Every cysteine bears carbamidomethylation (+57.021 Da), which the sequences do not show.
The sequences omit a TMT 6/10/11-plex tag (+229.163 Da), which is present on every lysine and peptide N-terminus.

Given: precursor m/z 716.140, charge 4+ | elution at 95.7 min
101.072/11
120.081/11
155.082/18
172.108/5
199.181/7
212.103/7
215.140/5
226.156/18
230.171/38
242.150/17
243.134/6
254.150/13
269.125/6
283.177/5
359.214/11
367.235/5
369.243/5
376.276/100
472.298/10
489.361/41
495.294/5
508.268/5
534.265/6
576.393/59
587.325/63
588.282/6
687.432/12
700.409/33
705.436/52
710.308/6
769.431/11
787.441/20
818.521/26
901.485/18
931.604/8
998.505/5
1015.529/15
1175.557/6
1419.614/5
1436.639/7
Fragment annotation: 376.276: y1, 489.361: y2, 576.393: y3, 705.436: y4, 818.521: y5, 931.604: y6, 359.214: b1, 472.298: b2, 587.325: b3, 700.409: b4, 787.441: b5, 901.485: b6, 1015.529: b7, 1175.557: b8, 1436.639: b11, 687.432: y4-H2O, 769.431: b5-H2O, 998.505: b7-NH3, 1419.614: b11-NH3, 155.082: internal GP, 212.103: internal GGP, 215.140: internal LE-CO, 242.150: internal LQ, 243.134: internal LE, 254.150: internal PGV, 269.125: internal GGPG, 367.235: internal PGVL, 495.294: internal PGVLQ, 101.072: imm(Q), 230.171: cleaved tag
Hits:
#1 ELDLSNNCM(ox)GGPGVLQLLESLK (99%)
Modified residues: oxidation on M9 | Theoretical neutral mass: 2860.5080 Da | Backbone bonds with an ion: 15 of 21 | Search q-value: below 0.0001 | Measured neutral mass: 2860.531 Da | Stretches of unproven order: M9-G11, P12-Q16

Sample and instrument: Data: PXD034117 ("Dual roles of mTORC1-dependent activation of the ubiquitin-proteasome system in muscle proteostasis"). Sample source (organism): Mus musculus. The sample: material: skeletal muscle. Proteins were proteolysed with trypsin. Instrument used: Q Exactive HF.